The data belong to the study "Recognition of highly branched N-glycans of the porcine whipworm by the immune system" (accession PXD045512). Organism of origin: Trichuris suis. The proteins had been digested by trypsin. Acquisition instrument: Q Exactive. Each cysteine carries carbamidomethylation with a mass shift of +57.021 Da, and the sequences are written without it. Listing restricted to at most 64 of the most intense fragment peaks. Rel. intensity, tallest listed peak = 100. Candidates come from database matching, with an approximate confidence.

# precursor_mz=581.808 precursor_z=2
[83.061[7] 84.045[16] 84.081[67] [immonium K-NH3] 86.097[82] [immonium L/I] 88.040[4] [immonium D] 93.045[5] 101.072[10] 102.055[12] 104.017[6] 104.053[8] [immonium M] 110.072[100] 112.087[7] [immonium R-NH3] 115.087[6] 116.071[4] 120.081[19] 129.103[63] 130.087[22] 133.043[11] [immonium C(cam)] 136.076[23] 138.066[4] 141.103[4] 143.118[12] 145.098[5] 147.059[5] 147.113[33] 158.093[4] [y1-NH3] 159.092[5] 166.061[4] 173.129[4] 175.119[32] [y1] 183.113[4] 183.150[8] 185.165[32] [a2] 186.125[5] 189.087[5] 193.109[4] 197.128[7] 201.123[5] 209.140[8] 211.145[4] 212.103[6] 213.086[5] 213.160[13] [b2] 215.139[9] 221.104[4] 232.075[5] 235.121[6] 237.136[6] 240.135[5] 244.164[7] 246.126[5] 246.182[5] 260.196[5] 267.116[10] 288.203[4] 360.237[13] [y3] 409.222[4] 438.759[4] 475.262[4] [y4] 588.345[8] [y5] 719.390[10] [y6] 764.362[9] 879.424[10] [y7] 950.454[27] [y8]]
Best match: VIACMIDGKR (very strong, 99%)
Elemental formula: C48H87N15O14S2
Calculated mass: 1161.5998 Da
Explained intensity: 39%
Backbone bonds with an ion: 7 of 9
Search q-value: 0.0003
Neutral mass: 1161.601 Da
Order not fixed by the main ion series: V1-I2, G8-K9